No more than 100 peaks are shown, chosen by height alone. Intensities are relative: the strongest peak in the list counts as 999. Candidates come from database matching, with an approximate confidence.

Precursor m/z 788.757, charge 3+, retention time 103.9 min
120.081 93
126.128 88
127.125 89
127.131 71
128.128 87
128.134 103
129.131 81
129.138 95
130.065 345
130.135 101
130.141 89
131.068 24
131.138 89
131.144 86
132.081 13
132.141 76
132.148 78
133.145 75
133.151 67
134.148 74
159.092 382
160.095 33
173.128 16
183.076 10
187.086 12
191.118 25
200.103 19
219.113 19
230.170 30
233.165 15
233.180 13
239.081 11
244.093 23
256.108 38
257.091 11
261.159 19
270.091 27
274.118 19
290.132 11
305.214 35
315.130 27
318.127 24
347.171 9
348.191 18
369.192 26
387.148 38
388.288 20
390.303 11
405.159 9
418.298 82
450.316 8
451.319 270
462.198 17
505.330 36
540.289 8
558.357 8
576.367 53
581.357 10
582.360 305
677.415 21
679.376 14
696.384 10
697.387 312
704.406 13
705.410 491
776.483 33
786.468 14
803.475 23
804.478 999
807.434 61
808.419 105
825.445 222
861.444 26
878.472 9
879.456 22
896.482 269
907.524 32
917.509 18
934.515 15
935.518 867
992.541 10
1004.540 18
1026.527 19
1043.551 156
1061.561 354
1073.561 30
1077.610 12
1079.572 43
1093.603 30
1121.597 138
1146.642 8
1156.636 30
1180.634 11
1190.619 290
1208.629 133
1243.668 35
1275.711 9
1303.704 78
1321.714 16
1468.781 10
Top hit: (tmtpro)-ISAEVMWSLFAQDMK(tmtpro) (prob. 99%)
Modified residues: a TMTpro tag on the N-terminus and a TMTpro tag on K15; Molecular formula: C95[13C]14H172N20[15N]4O29S2; Bond coverage: 14 of 14; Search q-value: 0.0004; Protein match: Protein unc-13 homolog A (Unc13a, Q62768); Stretches of unproven order: none
Fragment matches: 451.319 (y1), 582.360 (y2), 697.387 (y3), 825.445 (y4), 896.482 (y5), 1043.551 (y6), 1156.636 (y7), 1243.668 (y8), 418.298 (b1), 505.330 (b2), 576.367 (b3), 705.410 (b4), 804.478 (b5), 935.518 (b6), 1121.597 (b7), 1208.629 (b8), 1321.714 (b9), 1468.781 (b10), 679.376 (y3-H2O), 807.434 (y4-H2O), 808.419 (y4-NH3), 878.472 (y5-H2O), 879.456 (y5-NH3), 1026.527 (y6-NH3), 558.357 (b3-H2O), 786.468 (b5-H2O), 917.509 (b6-H2O), 1190.619 (b8-H2O), 1303.704 (b9-H2O), 390.303 (a1), 677.415 (a4), 776.483 (a5), 907.524 (a6), 1093.603 (a7), 1180.634 (a8), 191.118 (int. FA-CO), 200.103 (int. AQ), 219.113 (int. FA), 233.165 (int. LF-CO), 244.093 (int. QD), 256.108 (int. WS-H2O), 261.159 (int. LF), 274.118 (int. WS), 290.132 (int. MW-CO), 315.130 (int. AQD), 318.127 (int. MW), 347.171 (int. FAQ), 348.191 (int. SLF), 387.148 (int. MWS-H2O), 405.159 (int. MWS), 462.198 (int. FAQD), 120.081 (immonium F), 159.092 (immonium W), 305.214 (whole tag), 126.128 (reporter), 127.125 (reporter), 127.131 (reporter), 128.128 (reporter), 128.134 (reporter), 129.131 (reporter), 129.138 (reporter), 130.135 (reporter), 130.141 (reporter), 131.138 (reporter), 131.144 (reporter), 132.141 (reporter), 132.148 (reporter), 133.145 (reporter), 133.151 (reporter), 134.148 (reporter), 160.095 (immonium W M+1)

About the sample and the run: Derived from Rattus norvegicus. Recorded for this sample: material: hippocampus; time: young adult (8 weeks old at start); tmt mix: ethanol gavage and water gavage rats; fraction: 18. Digestion protease: trypsin. The instrument was Q Exactive HF.